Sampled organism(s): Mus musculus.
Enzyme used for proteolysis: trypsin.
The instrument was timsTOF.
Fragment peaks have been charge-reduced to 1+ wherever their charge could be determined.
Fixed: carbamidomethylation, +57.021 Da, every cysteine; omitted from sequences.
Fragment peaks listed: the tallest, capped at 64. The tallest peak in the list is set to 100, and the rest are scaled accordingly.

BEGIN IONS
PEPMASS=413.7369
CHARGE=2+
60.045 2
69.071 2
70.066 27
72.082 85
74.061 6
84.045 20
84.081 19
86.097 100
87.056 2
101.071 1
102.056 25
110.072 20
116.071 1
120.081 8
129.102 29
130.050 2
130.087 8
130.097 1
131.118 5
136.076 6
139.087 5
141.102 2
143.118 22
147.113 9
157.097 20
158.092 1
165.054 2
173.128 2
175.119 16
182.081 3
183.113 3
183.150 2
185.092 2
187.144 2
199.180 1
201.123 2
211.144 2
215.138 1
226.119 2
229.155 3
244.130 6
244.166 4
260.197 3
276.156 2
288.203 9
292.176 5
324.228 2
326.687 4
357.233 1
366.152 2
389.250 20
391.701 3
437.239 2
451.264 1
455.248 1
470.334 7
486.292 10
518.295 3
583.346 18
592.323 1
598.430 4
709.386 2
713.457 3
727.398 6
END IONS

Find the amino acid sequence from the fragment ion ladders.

Converting the precursor at m/z 413.7369 (2+) to neutral mass gives 825.459 Da.

We read the y series from the C-terminus, starting from water plus a proton (19.018):
y1 147.113: +128.095 = K
y2 276.156: +129.043 = E
y4 486.292: +210.136 = perhaps L/I + P (order unknown)
y5 583.346: +97.054 = P
y7 727.398: +144.052 = perhaps G + S (order unknown)
Going from the last y ion to the whole peptide (MH+): 99.07 = V

b ions: N-terminus first, starting mass one proton (1.007):
b? 157.097: +156.090 = perhaps R, or G + V (order unknown)
b? 244.130: +87.033 = S

From b 157.097, y 727.398 and the neutral mass: 57.02 = G

What the steps support is VGSP[gap 210.136]EK; they leave the rest open.

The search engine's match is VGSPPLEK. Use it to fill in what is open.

210.136: PL, 210.137 by calculation
Total: 825.460 Da calculated, 825.459 Da from the precursor.

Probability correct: 0.99
What each peak is: 60.045 = immonium S, 70.066 = immonium P, 72.082 = immonium V, 84.045 = immonium E-H2O, 84.081 = immonium K-NH3, 86.097 = immonium L/I, 102.056 = immonium E, 129.102 = a2, 130.087 = y1-NH3, 139.087 = b2-H2O, 147.113 = y1, 157.097 = b2, 183.150 = internal PL-CO, 185.092 = internal SP, 211.144 = internal PL, 226.119 = b3-H2O, 244.130 = b3, 276.156 = y2, 292.176 = y5++, 326.687 = y6-H2O++, 437.239 = internal PPLE, 486.292 = y4, 583.346 = y5, 709.386 = y7-H2O, 727.398 = y7